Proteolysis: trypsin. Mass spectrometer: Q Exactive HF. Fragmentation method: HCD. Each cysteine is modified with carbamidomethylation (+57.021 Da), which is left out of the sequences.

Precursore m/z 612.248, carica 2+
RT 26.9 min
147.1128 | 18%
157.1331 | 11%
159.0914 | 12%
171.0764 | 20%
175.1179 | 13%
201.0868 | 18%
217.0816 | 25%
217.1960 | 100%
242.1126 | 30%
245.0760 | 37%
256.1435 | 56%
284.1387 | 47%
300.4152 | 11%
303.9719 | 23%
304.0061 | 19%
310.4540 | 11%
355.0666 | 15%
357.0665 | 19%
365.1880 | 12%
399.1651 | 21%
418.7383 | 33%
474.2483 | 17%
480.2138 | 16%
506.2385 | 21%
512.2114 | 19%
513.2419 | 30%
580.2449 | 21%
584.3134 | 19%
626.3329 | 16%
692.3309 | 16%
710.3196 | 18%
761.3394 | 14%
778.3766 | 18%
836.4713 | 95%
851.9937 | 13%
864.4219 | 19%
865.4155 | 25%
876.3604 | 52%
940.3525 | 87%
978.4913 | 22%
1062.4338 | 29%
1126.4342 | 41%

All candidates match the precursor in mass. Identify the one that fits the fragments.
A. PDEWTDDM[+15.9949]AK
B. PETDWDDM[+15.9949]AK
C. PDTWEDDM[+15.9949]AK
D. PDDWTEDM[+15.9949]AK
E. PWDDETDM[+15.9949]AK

E, sequence PWDDETDM[+15.9949]AK.

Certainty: 0.99
Explained peaks:
mz,ion
147.11,y1+
159.09,immonium W
256.14,a2+
284.14,b2+
365.19,y3+
399.17,b3+
480.21,y4+
580.24,parent-CH4SO++
876.36,y8-CH4SO+
940.35,y8+
1062.43,y9-CH4SO+
1126.43,y9+